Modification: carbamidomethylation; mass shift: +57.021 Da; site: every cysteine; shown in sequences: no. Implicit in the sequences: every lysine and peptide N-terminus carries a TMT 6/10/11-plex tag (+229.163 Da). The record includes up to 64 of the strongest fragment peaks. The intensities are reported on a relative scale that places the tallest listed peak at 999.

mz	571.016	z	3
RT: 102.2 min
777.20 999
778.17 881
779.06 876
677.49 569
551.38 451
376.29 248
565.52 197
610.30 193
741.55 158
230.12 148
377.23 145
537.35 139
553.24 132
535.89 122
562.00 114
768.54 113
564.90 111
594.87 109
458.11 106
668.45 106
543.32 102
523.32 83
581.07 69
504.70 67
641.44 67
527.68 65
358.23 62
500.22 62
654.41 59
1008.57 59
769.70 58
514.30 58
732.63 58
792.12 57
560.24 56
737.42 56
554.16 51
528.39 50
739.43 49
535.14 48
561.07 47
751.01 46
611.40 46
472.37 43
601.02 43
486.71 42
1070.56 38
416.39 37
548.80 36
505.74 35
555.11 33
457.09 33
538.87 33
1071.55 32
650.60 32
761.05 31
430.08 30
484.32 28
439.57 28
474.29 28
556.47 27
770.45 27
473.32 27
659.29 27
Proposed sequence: QGLLPVLESFK + a sodium ion in place of a proton (+21.982 Da) (site open)
Conf.: good, 90%
Protein's organism: Homo sapiens
Annotation:
777.20 999 = unassigned
778.17 881 = unassigned
779.06 876 = unassigned
677.49 569 = y10++
551.38 451 = b8++
376.29 248 = y1
565.52 197 = unassigned
610.30 193 = y3
741.55 158 = unassigned
230.12 148 = unassigned
377.23 145 = unassigned
537.35 139 = unassigned
553.24 132 = unassigned
535.89 122 = y7++
562.00 114 = unassigned
768.54 113 = unassigned
564.90 111 = unassigned
594.87 109 = b9++
458.11 106 = unassigned
668.45 106 = b10++ or y10-H2O++
543.32 102 = unassigned
523.32 83 = y2
581.07 69 = unassigned
504.70 67 = unassigned
641.44 67 = b4
527.68 65 = unassigned
358.23 62 = unassigned
500.22 62 = unassigned
654.41 59 = unassigned
1008.57 59 = unassigned
769.70 58 = unassigned
514.30 58 = unassigned
732.63 58 = unassigned
792.12 57 = unassigned
560.24 56 = unassigned
737.42 56 = unassigned
554.16 51 = unassigned
528.39 50 = b3
739.43 49 = unassigned
535.14 48 = unassigned
561.07 47 = unassigned
751.01 46 = unassigned
611.40 46 = y3 isotope
472.37 43 = unassigned
601.02 43 = unassigned
486.71 42 = unassigned
1070.56 38 = y7
416.39 37 = unassigned
548.80 36 = unassigned
505.74 35 = unassigned
555.11 33 = unassigned
457.09 33 = unassigned
538.87 33 = unassigned
1071.55 32 = y7 isotope
650.60 32 = unassigned
761.05 31 = unassigned
430.08 30 = unassigned
484.32 28 = unassigned
439.57 28 = unassigned
474.29 28 = unassigned
556.47 27 = unassigned
770.45 27 = unassigned
473.32 27 = unassigned
659.29 27 = unassigned

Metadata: The biological source of the sample is Homo sapiens. The digesting enzyme was trypsin. Acquisition: CID on Orbitrap Fusion Lumos. Expect fragment mass errors of up to 0.5 m/z.